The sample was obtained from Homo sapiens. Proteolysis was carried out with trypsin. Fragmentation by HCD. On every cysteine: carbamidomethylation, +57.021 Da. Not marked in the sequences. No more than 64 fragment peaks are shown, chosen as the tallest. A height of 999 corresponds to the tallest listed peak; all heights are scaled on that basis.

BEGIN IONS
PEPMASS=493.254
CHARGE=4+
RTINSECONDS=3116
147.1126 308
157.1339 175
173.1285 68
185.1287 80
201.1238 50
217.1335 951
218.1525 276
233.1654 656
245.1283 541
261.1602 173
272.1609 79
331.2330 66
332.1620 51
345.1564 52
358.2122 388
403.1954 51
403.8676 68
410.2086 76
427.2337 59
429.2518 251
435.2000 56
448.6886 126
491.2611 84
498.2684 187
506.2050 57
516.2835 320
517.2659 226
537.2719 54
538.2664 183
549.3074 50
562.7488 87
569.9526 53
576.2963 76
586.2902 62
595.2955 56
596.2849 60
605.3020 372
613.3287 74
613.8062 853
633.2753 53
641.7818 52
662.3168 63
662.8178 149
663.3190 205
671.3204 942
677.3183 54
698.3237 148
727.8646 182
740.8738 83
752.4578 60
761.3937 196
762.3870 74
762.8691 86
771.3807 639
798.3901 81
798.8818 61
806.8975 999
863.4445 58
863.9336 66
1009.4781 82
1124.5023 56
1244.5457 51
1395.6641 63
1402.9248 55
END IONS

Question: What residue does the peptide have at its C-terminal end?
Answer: The residue is lysine (K).

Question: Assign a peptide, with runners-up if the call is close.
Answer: PFLASLDGHRDGVNCLAK (prob. 0.99)

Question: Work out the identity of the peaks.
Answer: 147.1126 (y1); 157.1339 (int. LA-CO); 185.1287 (int. LA); 201.1238 (y2-NH3); 217.1335 (a2); 218.1525 (y2); 233.1654 (int. FL-CO); 245.1283 (b2); 261.1602 (int. FL); 272.1609 (int. LAS); 331.2330 (y3); 345.1564 (int. CLA); 358.2122 (b3); 403.8676 (b11+++); 429.2518 (b4); 491.2611 (y4); 498.2684 (b5-H2O); 516.2835 (b5); 538.2664 (y15+++); 576.2963 (y10-H2O++); 605.3020 (y5); 613.8062 (y11++); 662.3168 (y12-H2O++); 662.8178 (y12-NH3++); 663.3190 (y12-NH3++ isotope); 671.3204 (y12++); 727.8646 (y13++); 761.3937 (y7); 762.3870 (y14-H2O++); 762.8691 (y14-NH3++); 771.3807 (y14++); 798.3901 (y15-NH3++); 806.8975 (y15++); 863.4445 (y16++)

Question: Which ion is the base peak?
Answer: The peak at m/z 806.8975 is y15++: the last 15 residues (ASLDGHRDGVNCLAK), charge 2+.

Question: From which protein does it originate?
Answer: DDB1- and CUL4-associated factor 13 (DCAF13, Q9NV06), residues 57 to 74.